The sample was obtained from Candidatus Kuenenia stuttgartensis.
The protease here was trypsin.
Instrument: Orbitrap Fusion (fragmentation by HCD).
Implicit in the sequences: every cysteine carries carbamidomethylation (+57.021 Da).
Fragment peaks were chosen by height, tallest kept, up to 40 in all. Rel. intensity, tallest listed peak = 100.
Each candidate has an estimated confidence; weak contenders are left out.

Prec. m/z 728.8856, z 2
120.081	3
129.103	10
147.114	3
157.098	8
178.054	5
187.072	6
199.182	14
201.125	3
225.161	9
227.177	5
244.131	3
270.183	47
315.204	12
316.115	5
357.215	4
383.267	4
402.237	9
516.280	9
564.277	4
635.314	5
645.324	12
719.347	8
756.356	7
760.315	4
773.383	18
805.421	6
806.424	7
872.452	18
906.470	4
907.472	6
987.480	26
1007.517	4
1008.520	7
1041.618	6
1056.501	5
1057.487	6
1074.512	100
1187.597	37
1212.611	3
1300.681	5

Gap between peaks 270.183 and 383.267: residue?
The difference is 113.084, which corresponds to leucine or isoleucine (L/I), residue mass 113.084.

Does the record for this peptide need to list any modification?
No.

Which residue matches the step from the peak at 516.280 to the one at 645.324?
Peak-to-peak difference 129.044; matches glutamate (E), residue mass 129.043.

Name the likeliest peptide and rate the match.
  GVIISDVQENSPAK (almost certain, 99%)

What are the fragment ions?
147.114 (y1), 315.204 (y3), 402.237 (y4), 516.280 (y5), 645.324 (y6), 773.383 (y7), 872.452 (y8), 987.480 (y9), 1074.512 (y10), 1187.597 (y11), 1300.681 (y12), 157.098 (b2), 270.183 (b3), 383.267 (b4), 201.125 (y2-NH3), 756.356 (y7-NH3), 1056.501 (y10-H2O), 1057.487 (y10-NH3), 129.103 (a2), 199.182 (internal II-CO), 227.177 (internal II)

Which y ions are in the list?
y1, y3, y4, y5, y6, y7, y8, y9, y10, y11 and y12.

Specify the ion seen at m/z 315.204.
The ion y3 gives the peak at m/z 315.204; it corresponds to the last 3 residues (PAK), charge 1+.

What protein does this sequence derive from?
Probable periplasmic serine endoprotease DegP-like (degP, Q1Q2D9, Kuenenia stuttgartiensis), residues 332 to 345.